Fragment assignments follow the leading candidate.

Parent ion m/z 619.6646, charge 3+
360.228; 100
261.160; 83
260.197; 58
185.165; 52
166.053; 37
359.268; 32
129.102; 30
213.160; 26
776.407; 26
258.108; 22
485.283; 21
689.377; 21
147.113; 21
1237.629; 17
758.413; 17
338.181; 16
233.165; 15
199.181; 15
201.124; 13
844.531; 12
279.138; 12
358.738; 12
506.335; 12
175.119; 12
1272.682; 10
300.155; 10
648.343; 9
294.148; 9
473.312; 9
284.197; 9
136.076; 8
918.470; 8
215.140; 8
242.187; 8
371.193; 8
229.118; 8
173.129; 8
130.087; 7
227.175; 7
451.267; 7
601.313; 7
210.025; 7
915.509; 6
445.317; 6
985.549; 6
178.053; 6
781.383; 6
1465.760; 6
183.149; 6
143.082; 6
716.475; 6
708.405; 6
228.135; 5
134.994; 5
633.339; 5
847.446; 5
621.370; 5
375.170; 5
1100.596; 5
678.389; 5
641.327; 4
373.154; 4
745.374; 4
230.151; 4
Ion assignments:
y(1)	166.053
a(2)	173.129
b(2)	201.124
y(2)-CH4SO	215.140
y(2)	279.138
b(3)	338.181
b(4)	451.267
b(12) 2+	641.327
b(7)	708.405
b(14)	1465.760
Hits:
- SIHITGVSNKEDLALIM[Oxidation], probability 0.90
Modifications: oxidation on M17; Molecular formula: C80H137N21O27S; Theoretical neutral mass: 1855.9713 Da; Share of listed intensity explained: 12%; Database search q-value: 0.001; Taxon: Saccharomyces cerevisiae; Neutral mass: 1855.972 Da; Residues the ladder does not order: S1-I2, T5-V7, S8-D12, L13-A14

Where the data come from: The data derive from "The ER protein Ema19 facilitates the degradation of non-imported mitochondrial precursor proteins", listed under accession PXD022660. The study covers Chlamydomonas reinhardtii and Saccharomyces cerevisiae. Recorded for this sample: material: cell lysate; medium: full medium with 2% glucose; extract: GFP-Trap co-immunoprecipitation, on-bead tryptic digest. Digest: trypsin. The instrument in this experiment was Q Exactive HF. Fragment m/z values are singly charged equivalents where a charge could be assigned, and as recorded otherwise.